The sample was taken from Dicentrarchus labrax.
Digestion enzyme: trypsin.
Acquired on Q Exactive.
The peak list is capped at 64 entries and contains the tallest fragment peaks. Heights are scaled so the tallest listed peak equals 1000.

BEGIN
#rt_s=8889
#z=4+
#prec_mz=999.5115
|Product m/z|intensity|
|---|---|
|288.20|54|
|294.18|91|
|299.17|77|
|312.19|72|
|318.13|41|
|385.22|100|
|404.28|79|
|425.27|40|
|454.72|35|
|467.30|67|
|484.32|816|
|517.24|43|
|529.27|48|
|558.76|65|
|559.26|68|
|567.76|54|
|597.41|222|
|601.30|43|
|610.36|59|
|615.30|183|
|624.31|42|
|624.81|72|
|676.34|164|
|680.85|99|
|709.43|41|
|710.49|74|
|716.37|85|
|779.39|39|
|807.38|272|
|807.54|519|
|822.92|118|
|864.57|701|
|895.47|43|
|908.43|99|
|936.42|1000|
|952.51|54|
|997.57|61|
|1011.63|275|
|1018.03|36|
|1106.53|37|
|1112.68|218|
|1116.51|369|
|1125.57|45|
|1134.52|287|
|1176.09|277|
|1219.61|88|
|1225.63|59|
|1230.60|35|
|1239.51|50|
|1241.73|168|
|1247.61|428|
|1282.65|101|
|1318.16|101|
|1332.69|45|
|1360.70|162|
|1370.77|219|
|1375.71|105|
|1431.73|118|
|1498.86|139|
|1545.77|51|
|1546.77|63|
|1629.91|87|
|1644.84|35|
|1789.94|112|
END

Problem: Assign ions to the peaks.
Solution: 936.42 = b8 | 484.32 = y4 | 864.57 = y8 | 807.54 = y7 | 1247.61 = b11 | 1116.51 = b10-H2O | 1134.52 = b10 | 1176.09 = y20++ | 1011.63 = y9 | 807.38 = b7 | 597.41 = y5 | 1370.77 = y12 | 1112.68 = y10 | 615.30 = b11-H2O++ | 1241.73 = y11 | 676.34 = b6 | 1360.70 = b12 | 1498.86 = y13 | 822.92 = b15++ | 1431.73 = b13 | 1789.94 = y15 | 1318.16 = y23++ | 1282.65 = y22++ | 385.22 = b3 | 908.43 = a8 | 680.85 = b12++ | 294.18 = int(PTL-H2O) | 1219.61 = a11 | 1629.91 = y14 | 716.37 = b13++ | 404.28 = y7++ | 299.17 = int(LAN) | 710.49 = y6 | 312.19 = int(PTL) | 559.26 = b10-H2O++ isotope | 467.30 = y4-NH3 | 558.76 = b10-H2O++ | 1546.77 = b14 isotope | 610.36 = int(PTLLAN) | 1225.63 = y21++ | 567.76 = b10++ | 288.20 = y2 | 1545.77 = b14 | 529.27 = b5 | 1125.57 = y19++ | 1332.69 = a12 | 517.24 = b9++ | 895.47 = y15++ | 624.31 = b11++ | 318.13 = int(TTD) | 425.27 = int(PTLL) | 779.39 = a7 | 1106.53 = a10 | 1644.84 = b15

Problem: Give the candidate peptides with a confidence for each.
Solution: RLDGSFMEPTLLANVTTDMLC(cam)MKEETFGPLLPVIR
Estimated confidence: 99%

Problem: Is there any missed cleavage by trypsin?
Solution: 2: after R1 and K23.